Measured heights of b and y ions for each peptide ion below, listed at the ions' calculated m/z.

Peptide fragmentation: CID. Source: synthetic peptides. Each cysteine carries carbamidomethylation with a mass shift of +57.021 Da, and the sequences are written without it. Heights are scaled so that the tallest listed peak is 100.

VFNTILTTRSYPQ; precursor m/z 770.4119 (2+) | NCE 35
244.129, 34 = y(2)+
407.193, 5 = y(3)+
462.235, 2 = b(4)+
494.225, 3 = y(4)+
567.319, 2 = b(10)++
575.319, 7 = b(5)+
590.322, 2 = y(10)++
647.344, 4 = y(11)++
648.851, 3 = b(11)++
650.326, 8 = y(5)+
688.403, 15 = b(6)+
697.377, 24 = b(12)++
720.878, 5 = y(12)++
751.373, 13 = y(6)+
789.451, 3 = b(7)+
852.421, 9 = y(7)+
890.498, 2 = b(8)+
965.505, 22 = y(8)+
1046.599, 9 = b(9)+
1078.589, 2 = y(9)+
1133.631, 9 = b(10)+
1179.637, 2 = y(10)+
1293.680, 1 = y(11)+
1296.695, 100 = b(11)+
1393.747, 5 = b(12)+

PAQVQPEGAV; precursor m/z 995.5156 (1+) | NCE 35
297.156, 10 = b(3)+
396.224, 14 = b(4)+
472.240, 44 = y(5)+
524.283, 100 = b(5)+
600.299, 19 = y(6)+
621.336, 6 = b(6)+
699.367, 6 = y(7)+
750.378, 37 = b(7)+
807.400, 17 = b(8)+
827.426, 8 = y(8)+
878.437, 98 = b(9)+
898.463, 1 = y(9)+

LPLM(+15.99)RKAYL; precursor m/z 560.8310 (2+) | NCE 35
211.144, 4 = b(2)+
295.165, 6 = y(2)+
378.233, 4 = b(6)++
413.752, 15 = b(7)++
455.763, 9 = y(7)++
471.264, 9 = b(4)+
494.297, 15 = y(4)+
495.284, 45 = b(8)++
504.289, 100 = y(8)++
627.365, 2 = b(5)+
755.460, 4 = b(6)+
797.434, 4 = y(6)+
826.497, 6 = b(7)+
910.518, 4 = y(7)+

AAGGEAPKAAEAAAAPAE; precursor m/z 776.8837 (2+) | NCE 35
316.150, 45 = y(3)+
387.187, 10 = y(4)+
457.204, 2 = b(6)+
458.225, 3 = y(5)+
512.757, 2 = b(12)++
529.262, 2 = y(6)+
548.275, 6 = b(13)++
583.794, 15 = b(14)++
600.299, 2 = y(7)+
619.312, 21 = b(15)++
667.839, 7 = b(16)++
703.357, 12 = b(17)++
705.847, 1 = y(16)++
729.341, 1 = y(8)+
741.365, 2 = y(17)++
753.389, 2 = b(9)+
824.426, 2 = b(10)+
953.469, 3 = b(11)+
1024.506, 6 = b(12)+
1095.543, 10 = b(13)+
1096.563, 8 = y(12)+
1166.580, 21 = b(14)+
1167.600, 12 = y(13)+
1237.617, 100 = b(15)+

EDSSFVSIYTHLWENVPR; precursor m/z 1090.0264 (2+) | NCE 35
371.240, 3 = y(3)+
419.141, 2 = b(4)+
485.283, 16 = y(4)+
566.209, 3 = b(5)+
576.301, 2 = y(9)++
614.326, 17 = y(5)+
633.786, 5 = b(11)++
657.833, 2 = y(10)++
665.278, 4 = b(6)+
690.328, 2 = b(12)++
714.375, 3 = y(11)++
752.310, 4 = b(7)+
757.891, 17 = y(12)++
783.367, 2 = b(13)++
800.405, 47 = y(6)+
807.425, 16 = y(13)++
847.888, 7 = b(14)++
865.394, 4 = b(8)+
880.960, 15 = y(14)++
904.910, 12 = b(15)++
913.489, 38 = y(7)+
924.476, 16 = y(15)++
954.444, 27 = b(16)++
967.992, 73 = y(16)++
1002.971, 6 = b(17)++
1025.505, 33 = y(17)++
1028.457, 6 = b(9)+
1050.548, 55 = y(8)+
1129.505, 5 = b(10)+
1151.596, 54 = y(9)+
1266.564, 12 = b(11)+
1314.659, 100 = y(10)+
1379.648, 29 = b(12)+
1427.743, 30 = y(11)+
1514.775, 70 = y(12)+
1565.727, 11 = b(13)+
1613.844, 11 = y(13)+
1694.770, 9 = b(14)+
1760.912, 3 = y(14)+
1808.813, 5 = b(15)+
1907.881, 12 = b(16)+
1934.976, 2 = y(16)+

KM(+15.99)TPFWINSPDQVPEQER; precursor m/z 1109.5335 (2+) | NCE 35
432.220, 8 = y(3)+
658.315, 100 = y(5)+
757.384, 16 = y(6)+
807.386, 4 = b(6)+
885.442, 76 = y(7)+
920.470, 12 = b(7)+
921.444, 16 = y(15)++
971.968, 12 = y(16)++
1000.469, 4 = y(8)+
1034.513, 16 = b(8)+
1045.486, 20 = y(17)++
1097.522, 36 = y(9)+
1121.545, 4 = b(9)+
1184.554, 40 = y(10)+
1298.597, 64 = y(11)+
1333.625, 52 = b(11)+
1411.681, 40 = y(12)+
1461.683, 8 = b(12)+
1560.752, 52 = b(13)+
1597.760, 24 = y(13)+
1786.847, 4 = b(15)+
1841.882, 40 = y(15)+
1942.929, 8 = y(16)+

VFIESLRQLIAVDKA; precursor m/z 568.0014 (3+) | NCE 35
247.144, 10 = b(2)+
308.687, 1 = y(6)++
333.177, 2 = y(3)+
360.228, 2 = b(3)+
423.248, 3 = b(7)++
432.245, 10 = y(4)+
487.277, 13 = b(8)++
489.271, 2 = b(4)+
503.282, 36 = y(5)+
507.309, 3 = y(9)++
543.819, 17 = b(9)++
600.361, 33 = b(10)++
607.367, 10 = y(11)++
616.366, 18 = y(6)+
635.880, 15 = b(11)++
671.888, 25 = y(12)++
685.414, 9 = b(12)++
689.387, 1 = b(6)+
728.430, 100 = y(13)++
729.451, 30 = y(7)+
801.964, 12 = y(14)++
806.975, 13 = b(14)++
857.509, 1 = y(8)+
973.547, 6 = b(8)+
1086.631, 5 = b(9)+

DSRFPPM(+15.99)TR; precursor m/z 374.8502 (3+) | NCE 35
175.119, 14 = y(1)+
203.066, 4 = b(2)+
253.622, 4 = b(4)++
260.631, 7 = y(4)++
276.167, 18 = y(2)+
302.148, 80 = b(5)++
309.157, 60 = y(5)++
350.674, 33 = b(6)++
359.167, 21 = b(3)+
382.692, 5 = y(6)++
423.202, 31 = y(3)+
424.192, 26 = b(7)++
460.742, 34 = y(7)++
474.716, 3 = b(8)++
504.258, 8 = y(8)++
506.236, 80 = b(4)+
520.255, 100 = y(4)+
603.289, 3 = b(5)+
617.308, 6 = y(5)+

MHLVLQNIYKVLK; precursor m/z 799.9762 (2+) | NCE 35
260.197, 10 = y(2)+
269.107, 42 = b(2)+
359.265, 15 = y(3)+
361.705, 3 = b(6)++
382.191, 79 = b(3)+
418.726, 3 = b(7)++
439.279, 3 = y(7)++
475.268, 4 = b(8)++
481.259, 28 = b(4)+
487.360, 16 = y(4)+
503.308, 7 = y(8)++
556.800, 7 = b(9)++
559.850, 6 = y(9)++
594.343, 28 = b(5)+
609.384, 7 = y(10)++
620.847, 33 = b(10)++
650.424, 54 = y(5)+
665.926, 54 = y(11)++
670.381, 97 = b(11)++
722.402, 28 = b(6)+
726.923, 42 = b(12)++
734.456, 45 = y(12)++
763.508, 46 = y(6)+
836.445, 12 = b(7)+
877.551, 36 = y(7)+
949.529, 46 = b(8)+
1005.609, 54 = y(8)+
1112.592, 45 = b(9)+
1118.693, 100 = y(9)+
1217.762, 81 = y(10)+
1240.687, 15 = b(10)+
1330.846, 55 = y(11)+
1339.755, 25 = b(11)+
1452.840, 21 = b(12)+
1467.905, 1 = y(12)+